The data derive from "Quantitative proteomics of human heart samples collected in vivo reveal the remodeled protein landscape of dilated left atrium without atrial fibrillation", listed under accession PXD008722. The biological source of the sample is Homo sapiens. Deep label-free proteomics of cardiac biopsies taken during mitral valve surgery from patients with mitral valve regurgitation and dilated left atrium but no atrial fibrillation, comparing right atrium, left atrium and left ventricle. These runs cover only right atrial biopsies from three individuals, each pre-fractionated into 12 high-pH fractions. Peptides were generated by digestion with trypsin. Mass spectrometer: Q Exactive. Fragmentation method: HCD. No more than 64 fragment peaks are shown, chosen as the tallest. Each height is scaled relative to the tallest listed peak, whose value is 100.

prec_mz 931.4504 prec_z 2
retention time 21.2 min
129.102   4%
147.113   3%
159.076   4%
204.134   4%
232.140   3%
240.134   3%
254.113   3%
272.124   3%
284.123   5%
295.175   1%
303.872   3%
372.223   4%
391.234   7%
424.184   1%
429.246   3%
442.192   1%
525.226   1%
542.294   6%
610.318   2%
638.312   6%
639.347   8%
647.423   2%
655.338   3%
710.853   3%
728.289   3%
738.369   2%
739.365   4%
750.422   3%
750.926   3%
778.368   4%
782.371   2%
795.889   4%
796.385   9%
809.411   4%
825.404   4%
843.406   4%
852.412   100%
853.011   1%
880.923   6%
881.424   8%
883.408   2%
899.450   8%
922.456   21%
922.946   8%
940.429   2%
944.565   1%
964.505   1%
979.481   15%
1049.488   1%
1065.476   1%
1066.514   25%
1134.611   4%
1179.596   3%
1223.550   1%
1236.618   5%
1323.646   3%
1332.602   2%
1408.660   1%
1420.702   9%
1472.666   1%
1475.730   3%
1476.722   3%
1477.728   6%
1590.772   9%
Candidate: (pyro)-QKM(ox)PEDGLSDDKKPFK
How sure: fairly high
Theoretical neutral mass: 1860.8928 Da; Intensity explained: 13%; Backbone bonds with an ion: 7 of 15; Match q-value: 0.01
Peaks accounted for: y1-18 129.102, y1 147.113, b2 240.134, y3 391.234, y5 647.423, b6 728.289, y13^2 738.369, precursor-64^2 899.450, precursor-17^2 922.946, y8 964.505, y10 1134.611, y13 1475.730, y13 iso1 1476.722